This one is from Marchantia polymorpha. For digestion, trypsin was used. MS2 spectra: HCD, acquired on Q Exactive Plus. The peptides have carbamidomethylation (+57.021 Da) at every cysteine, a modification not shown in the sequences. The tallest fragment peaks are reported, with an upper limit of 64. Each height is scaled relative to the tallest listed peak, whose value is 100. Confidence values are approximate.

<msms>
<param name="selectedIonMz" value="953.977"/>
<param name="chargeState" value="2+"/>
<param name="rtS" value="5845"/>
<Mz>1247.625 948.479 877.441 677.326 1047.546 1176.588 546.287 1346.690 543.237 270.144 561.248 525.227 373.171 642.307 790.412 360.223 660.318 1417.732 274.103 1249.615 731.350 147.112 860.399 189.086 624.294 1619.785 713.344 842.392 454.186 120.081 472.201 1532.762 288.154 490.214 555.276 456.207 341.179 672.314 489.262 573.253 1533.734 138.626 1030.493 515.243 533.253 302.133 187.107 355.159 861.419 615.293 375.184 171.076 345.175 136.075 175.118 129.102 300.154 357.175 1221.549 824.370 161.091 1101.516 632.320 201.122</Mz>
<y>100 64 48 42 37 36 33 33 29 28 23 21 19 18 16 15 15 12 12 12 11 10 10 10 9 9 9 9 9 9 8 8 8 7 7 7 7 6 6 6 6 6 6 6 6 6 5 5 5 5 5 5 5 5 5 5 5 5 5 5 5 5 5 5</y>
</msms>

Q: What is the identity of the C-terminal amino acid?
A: Lysine, i.e. K.

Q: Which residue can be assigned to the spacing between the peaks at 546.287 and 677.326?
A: The interval measures 131.039 and matches methionine (M), residue mass 131.040.

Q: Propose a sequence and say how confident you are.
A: STVSDAVAEVASIMGENVK
Match confidence: almost certain, 99%

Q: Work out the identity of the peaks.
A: 129.102 -> y1-H2O | 147.112 -> y1 | 161.091 -> a2 | 171.076 -> b2-H2O | 187.107 -> internal VS | 189.086 -> b2 | 201.122 -> internal TV | 270.144 -> b3-H2O | 274.103 -> internal SDA | 288.154 -> b3 | 300.154 -> internal VAE | 302.133 -> internal VSD | 357.175 -> b4-H2O | 360.223 -> y3 | 373.171 -> internal VSDA | 375.184 -> b4 | 472.201 -> b5-H2O | 489.262 -> y4 | 490.214 -> b5 | 533.253 -> a6 | 543.237 -> b6-H2O | 546.287 -> y5 | 561.248 -> b6 | 632.320 -> a7 | 642.307 -> b7-H2O | 660.318 -> b7 | 677.326 -> y6 | 713.344 -> b8-H2O | 731.350 -> b8 | 790.412 -> y7 | 842.392 -> b9-H2O | 860.399 -> b9 | 877.441 -> y8 | 948.479 -> y9 | 1030.493 -> b11 | 1047.546 -> y10 | 1176.588 -> y11 | 1247.625 -> y12 | 1346.690 -> y13 | 1417.732 -> y14 | 1532.762 -> y15 | 1619.785 -> y16

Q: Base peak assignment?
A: The peak at m/z 1247.625 is the ion y12, which here means the last 12 residues (AEVASIMGENVK), charge 1+.

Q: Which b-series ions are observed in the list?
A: b2, b3, b4, b5, b6, b7, b8, b9 and b11.

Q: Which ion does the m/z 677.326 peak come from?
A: The ion y6 gives the peak at m/z 677.326; it corresponds to the last 6 residues (MGENVK), charge 1+.